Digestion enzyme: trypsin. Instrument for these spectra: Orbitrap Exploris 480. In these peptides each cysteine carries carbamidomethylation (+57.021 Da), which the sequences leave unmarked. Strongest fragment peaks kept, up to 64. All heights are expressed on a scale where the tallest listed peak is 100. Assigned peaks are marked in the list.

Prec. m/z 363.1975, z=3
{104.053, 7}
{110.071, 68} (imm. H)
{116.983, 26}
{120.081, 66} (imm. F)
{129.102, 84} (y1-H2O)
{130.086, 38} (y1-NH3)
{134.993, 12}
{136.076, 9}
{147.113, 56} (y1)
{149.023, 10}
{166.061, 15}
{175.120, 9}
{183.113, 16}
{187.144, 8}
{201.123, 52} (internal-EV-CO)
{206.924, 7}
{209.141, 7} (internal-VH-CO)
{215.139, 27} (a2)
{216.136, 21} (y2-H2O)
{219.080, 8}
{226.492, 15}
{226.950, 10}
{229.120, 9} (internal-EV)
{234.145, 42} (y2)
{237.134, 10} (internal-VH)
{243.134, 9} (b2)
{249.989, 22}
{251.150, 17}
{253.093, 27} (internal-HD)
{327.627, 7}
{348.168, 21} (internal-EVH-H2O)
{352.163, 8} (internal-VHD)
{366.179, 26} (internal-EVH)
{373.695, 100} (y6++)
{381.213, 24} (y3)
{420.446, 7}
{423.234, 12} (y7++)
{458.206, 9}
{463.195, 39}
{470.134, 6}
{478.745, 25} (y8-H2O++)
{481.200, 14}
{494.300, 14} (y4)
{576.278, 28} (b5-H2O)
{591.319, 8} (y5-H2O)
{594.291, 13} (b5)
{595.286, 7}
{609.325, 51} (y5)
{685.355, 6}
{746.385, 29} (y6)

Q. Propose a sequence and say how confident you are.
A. LEVHDIFSK - firm, 99%

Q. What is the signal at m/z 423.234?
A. The ion y7++ accounts for m/z 423.234: the last 7 residues (VHDIFSK), charge 2+.

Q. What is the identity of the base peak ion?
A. m/z 373.695 is assigned as y6++, that is, the last 6 residues (HDIFSK), charge 2+.

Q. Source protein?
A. Cell division control protein 53 (CDC53, Q12018), residues 384 to 392.